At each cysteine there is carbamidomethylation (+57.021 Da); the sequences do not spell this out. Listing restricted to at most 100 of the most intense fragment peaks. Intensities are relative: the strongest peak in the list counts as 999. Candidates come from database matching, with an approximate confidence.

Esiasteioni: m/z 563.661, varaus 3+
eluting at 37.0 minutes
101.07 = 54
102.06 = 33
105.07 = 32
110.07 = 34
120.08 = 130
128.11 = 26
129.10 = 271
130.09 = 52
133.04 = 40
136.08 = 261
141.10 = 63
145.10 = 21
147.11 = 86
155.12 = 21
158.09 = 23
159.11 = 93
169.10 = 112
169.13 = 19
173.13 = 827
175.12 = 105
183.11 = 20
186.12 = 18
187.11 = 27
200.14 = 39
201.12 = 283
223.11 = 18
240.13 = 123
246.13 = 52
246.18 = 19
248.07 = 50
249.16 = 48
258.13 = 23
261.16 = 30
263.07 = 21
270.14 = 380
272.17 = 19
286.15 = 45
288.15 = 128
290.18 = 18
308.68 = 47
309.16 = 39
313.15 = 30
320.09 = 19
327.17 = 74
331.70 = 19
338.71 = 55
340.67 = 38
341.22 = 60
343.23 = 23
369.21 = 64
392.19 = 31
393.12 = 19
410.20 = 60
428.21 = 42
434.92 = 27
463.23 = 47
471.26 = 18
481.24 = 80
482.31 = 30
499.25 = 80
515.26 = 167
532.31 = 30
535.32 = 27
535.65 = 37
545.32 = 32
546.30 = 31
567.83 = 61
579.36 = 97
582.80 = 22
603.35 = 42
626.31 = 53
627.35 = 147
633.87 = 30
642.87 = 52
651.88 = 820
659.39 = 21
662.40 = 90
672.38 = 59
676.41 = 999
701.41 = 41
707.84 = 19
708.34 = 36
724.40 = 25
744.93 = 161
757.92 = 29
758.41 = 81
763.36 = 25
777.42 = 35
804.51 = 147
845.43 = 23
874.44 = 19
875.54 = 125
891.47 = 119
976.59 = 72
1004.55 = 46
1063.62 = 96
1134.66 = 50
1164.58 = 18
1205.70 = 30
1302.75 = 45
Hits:
1. SLSVPAASTAKPPPLPR (prob. 99%)
Explained intensity: 64%; Cleavages seen: 14 of 16; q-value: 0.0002; From protein: Tuberin (TSC2, P49815); Protein positions: 1252-1268; Protein's organism: Homo sapiens; Precursor neutral mass: 1687.961 Da; Order not shown by the fragments: S1-L2, P14-L15
Matched peaks:
m/z 175.12: y1
m/z 272.17: y2
m/z 482.31: y4
m/z 579.36: y5
m/z 290.18: y5^2
m/z 676.41: y6
m/z 338.71: y6^2
m/z 804.51: y7
m/z 875.54: y8
m/z 976.59: y9
m/z 1063.62: y10
m/z 532.31: y10^2
m/z 1134.66: y11
m/z 567.83: y11^2
m/z 1205.70: y12
m/z 603.35: y12^2
m/z 1302.75: y13
m/z 651.88: y13^2
m/z 701.41: y14^2
m/z 744.93: y15^2
m/z 201.12: b2
m/z 288.15: b3
m/z 158.09: y1-NH3
m/z 659.39: y6-NH3
m/z 642.87: y13-H2O^2
m/z 183.11: b2-H2O
m/z 270.14: b3-H2O
m/z 369.21: b4-H2O
m/z 173.13: a2
m/z 141.10: int. PA-CO
m/z 159.11: int. SV-CO
m/z 169.10: int. PA
m/z 187.11: int. SV
m/z 200.14: int. AK
m/z 240.13: int. PAA
m/z 327.17: int. PAAS
m/z 428.21: int. PAAST
m/z 499.25: int. PAASTA

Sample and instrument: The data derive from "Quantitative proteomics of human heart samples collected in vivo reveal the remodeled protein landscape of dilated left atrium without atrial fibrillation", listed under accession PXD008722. Sampled organism(s): Homo sapiens. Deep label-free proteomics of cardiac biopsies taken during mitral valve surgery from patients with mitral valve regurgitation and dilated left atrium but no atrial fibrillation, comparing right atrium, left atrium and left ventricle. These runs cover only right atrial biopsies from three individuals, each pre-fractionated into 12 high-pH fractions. Recorded for this sample: material: right atrium biopsy; clinical group: mitral valve regurgitation; fraction: 12. Enzyme: trypsin. MS instrument: Q Exactive | fragmentation: HCD.